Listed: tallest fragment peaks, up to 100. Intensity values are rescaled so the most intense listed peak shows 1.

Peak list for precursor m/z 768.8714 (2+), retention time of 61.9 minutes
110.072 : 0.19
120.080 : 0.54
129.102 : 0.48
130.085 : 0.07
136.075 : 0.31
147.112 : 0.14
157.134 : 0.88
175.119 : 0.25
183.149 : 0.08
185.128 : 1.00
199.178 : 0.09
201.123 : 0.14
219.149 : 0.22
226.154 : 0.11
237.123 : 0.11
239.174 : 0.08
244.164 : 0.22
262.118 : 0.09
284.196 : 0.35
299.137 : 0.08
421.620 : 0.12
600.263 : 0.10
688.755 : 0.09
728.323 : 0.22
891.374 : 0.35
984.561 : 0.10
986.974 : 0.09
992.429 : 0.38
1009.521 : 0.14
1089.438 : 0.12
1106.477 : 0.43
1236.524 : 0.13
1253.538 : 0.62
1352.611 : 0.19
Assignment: AIVFNTYQC[+45.9877]YLR
Est. probability: 99%
Chemical formula: C70H105N17O18S2 | Calculated mass: 1535.7265 Da | Mass error: +1.1 ppm | Matched intensity: 70% | Bond coverage: 8 of 11 | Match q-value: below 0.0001 | Source protein: Proline dehydrogenase (LOC103516289, A0A3Q0J7U8) | Position in protein: 396-407 | Species: Diaphorina citri | Neutral mass: 1535.728 Da | Order not fixed by the main ion series: A1-I2, C9-L11
Peak identities:
- 120.080: F immonium
- 136.075: Y immonium
- 157.134: a2
- 175.119: y1
- 185.128: b2
- 262.118: internal FN
- 284.196: b3
- 600.263: y4
- 728.323: y5
- 891.374: y6
- 992.429: y7
- 1089.438: y8-NH3
- 1106.477: y8
- 1236.524: y9-NH3
- 1253.538: y9
- 1352.611: y10

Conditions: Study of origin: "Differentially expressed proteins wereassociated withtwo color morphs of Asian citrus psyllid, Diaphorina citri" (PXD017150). The biological material was derived from Diaphorina citri. Proteolysis was carried out with trypsin. Instrument of acquisition: Q Exactive.